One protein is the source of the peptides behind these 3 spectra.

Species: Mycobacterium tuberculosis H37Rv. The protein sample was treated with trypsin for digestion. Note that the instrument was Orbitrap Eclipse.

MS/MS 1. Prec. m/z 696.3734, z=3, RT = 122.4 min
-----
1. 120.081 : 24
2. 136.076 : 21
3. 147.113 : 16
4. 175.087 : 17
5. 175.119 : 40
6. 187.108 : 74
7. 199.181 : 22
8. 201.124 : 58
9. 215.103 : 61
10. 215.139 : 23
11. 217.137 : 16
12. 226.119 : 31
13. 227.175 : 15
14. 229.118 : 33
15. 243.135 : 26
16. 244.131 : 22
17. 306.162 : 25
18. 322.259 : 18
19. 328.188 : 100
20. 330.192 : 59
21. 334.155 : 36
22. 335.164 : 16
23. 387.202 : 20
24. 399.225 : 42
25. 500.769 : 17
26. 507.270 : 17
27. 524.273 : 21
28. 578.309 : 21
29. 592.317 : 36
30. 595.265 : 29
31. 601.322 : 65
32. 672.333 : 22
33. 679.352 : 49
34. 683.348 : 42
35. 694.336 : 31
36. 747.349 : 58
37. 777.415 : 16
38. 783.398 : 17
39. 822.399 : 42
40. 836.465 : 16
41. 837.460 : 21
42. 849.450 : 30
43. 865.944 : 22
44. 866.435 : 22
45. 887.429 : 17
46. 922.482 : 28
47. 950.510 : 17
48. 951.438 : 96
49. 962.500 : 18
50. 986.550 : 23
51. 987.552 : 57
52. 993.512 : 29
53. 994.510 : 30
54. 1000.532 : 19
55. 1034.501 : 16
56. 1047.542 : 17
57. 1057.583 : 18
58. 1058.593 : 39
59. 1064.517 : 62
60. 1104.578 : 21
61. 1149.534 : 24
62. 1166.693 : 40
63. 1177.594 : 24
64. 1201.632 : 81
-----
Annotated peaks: y1 +R 175.12, y4 +FGQ 507.27, y5 +A 578.31, y6 +T 679.35, y8 +GL 849.45, y9 +T 950.51, y10 +P 1047.54, y10++ 524.27, y11 +G 1104.58, y12 +P 1201.63, y12++ 601.32, y20++ 986.55, b2 +DI 229.12, b3 +V 328.19, b4 +A 399.23, y12-H2O++ 592.32, a2 201.12, int. TAA-H2O 226.12, int. TAA 244.13, F immonium 120.08
Likeliest peptide: DIVAITAAMPGPTGLTAFGQR (prob. 99%)

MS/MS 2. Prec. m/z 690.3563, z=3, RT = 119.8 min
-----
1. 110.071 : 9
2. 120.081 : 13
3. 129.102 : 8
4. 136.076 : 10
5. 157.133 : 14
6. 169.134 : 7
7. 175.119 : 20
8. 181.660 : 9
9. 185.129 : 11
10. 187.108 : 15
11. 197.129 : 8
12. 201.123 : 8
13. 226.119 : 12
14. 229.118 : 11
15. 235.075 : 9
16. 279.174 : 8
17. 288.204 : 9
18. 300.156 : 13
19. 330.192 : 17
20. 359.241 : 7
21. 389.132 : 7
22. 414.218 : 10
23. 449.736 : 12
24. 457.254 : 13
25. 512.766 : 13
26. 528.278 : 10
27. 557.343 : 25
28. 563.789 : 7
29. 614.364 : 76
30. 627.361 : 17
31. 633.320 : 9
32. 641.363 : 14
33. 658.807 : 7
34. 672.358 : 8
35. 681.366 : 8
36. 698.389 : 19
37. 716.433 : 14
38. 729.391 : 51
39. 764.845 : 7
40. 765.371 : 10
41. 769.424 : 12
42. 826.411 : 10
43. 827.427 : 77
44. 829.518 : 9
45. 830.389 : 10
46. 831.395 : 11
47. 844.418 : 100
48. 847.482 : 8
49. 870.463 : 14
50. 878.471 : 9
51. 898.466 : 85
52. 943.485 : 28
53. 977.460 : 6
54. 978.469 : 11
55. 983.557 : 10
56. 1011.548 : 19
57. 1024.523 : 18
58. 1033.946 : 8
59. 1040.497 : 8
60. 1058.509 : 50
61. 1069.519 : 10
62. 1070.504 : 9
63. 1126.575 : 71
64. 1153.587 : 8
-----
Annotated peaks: y1 +R 175.12, y2 +L 288.20, y3 +A 359.24, y5 +PT 557.34, y5++ 279.17, y6 +G 614.36, y7 +D 729.39, y8 +D 844.42, y9 +V 943.49, y10 +D 1058.51, b4 528.28, b5 +L 641.36, b6 +G 698.39, b7 +E 827.43, b7++ 414.22, b8 +A 898.47, b8++ 449.74, b9 +L 1011.55, b10 +D 1126.58, b10++ 563.79, y8-H2O 826.41, y10-H2O 1040.50, y11-H2O 1153.59, a9 983.56, int. AL-CO 157.13, int. AL 185.13, int. LD-CO 201.12, int. LD 229.12, int. ELG 300.16
Likeliest peptide: LREELGEALDVDDGPTALR (prob. 99%)

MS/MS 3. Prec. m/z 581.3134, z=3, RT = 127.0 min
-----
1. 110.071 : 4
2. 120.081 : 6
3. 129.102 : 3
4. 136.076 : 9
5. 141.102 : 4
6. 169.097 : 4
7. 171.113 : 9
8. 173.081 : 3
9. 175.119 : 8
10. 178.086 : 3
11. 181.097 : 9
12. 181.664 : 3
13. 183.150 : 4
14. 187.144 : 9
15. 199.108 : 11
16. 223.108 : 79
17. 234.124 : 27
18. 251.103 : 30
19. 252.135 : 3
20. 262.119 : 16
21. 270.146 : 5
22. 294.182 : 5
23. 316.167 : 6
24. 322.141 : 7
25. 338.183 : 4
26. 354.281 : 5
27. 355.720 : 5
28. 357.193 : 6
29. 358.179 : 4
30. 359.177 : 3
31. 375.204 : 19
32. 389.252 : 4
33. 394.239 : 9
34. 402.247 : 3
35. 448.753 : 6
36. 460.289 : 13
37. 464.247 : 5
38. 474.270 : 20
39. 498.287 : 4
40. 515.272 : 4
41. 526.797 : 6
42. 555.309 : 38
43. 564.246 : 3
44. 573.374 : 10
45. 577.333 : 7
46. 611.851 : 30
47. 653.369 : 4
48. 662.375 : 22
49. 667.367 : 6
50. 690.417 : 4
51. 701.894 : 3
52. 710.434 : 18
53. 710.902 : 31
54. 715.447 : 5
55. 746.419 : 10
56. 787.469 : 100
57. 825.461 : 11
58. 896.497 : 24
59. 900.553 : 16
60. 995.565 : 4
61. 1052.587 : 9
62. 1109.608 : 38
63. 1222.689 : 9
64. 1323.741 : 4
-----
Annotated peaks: y1 +R 175.12, y3 +TL 389.25, y4 +A 460.29, y5 +L 573.37, y6 +H 710.43, y6++ 355.72, y7 +D 825.46, y8 +A 896.50, y8++ 448.75, y9 +V 995.57, y9++ 498.29, y10 +G 1052.59, y10++ 526.80, y11 +G 1109.61, y11++ 555.31, y12 +I 1222.69, y12++ 611.85, y13 +T 1323.74, y13++ 662.38, y14++ +P 710.90, y14+++ 474.27, y15++ +A 746.42, b2 +SY 251.10, b3 +A 322.14, y13-H2O++ 653.37, y14-H2O++ 701.89, a2 223.11, int. AP-CO 141.10, int. AP 169.10, int. IG 171.11, int. PT-H2O 181.10, int. PT 199.11, int. APT-H2O 252.14, int. APT 270.15, H immonium 110.07, Y immonium 136.08
Likeliest peptide: SYAPTIGGVADHLATLR (prob. 99%)
Another precursor seems to contribute: NFLPLLTSTR, 2+, precursor 581.34. Ions: b2 262.12, b3 375.20, y4 464.25, y5 577.33, y6 690.42, y7 787.47, y8 900.55

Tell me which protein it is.
1-deoxy-D-xylulose-5-phosphate synthase (dxs, P9WNS3).

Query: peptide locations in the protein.
SYAPTIGGVADHLATLR (176-192), DIVAITAAMPGPTGLTAFGQR (333-353), LREELGEALDVDDGPTALR (452-470).

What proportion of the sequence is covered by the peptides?
57 of 638 residues covered (9%).